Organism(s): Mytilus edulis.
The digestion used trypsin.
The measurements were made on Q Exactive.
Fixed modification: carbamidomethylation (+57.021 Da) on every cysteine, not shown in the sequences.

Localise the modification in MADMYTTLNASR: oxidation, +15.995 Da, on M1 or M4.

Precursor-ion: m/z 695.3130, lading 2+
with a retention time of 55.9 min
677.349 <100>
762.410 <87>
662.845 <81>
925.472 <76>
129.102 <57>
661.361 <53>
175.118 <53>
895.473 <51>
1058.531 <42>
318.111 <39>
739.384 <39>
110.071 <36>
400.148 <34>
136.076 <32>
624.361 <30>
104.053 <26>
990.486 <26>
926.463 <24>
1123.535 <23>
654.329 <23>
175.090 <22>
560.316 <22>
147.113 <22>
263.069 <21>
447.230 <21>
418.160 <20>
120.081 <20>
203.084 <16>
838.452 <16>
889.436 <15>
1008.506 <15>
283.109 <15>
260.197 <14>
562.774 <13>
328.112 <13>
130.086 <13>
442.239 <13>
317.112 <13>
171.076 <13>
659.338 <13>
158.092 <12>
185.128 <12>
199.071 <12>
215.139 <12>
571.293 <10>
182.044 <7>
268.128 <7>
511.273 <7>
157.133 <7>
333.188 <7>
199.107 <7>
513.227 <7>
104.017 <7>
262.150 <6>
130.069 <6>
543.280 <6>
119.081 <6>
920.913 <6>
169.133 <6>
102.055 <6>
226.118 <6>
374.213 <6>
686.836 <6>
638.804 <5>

Modification at M4 explains b2 at 203.084 and b3 at 318.111; modification at M1 does not. The modified residue is M4: MADM[+15.9949]YTTLNASR.

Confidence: 0.99
Assignments:
762.410: y7
925.472: y8
661.361: y6
175.118: y1
318.111: b3
136.076: Imm-Y
104.053: Imm-M
1123.535: y10-CH4SO
175.090: a2
560.316: y5
447.230: y4
203.084: b2
1008.506: y9-CH4SO
158.092: y1-NH3
333.188: y3
262.150: y2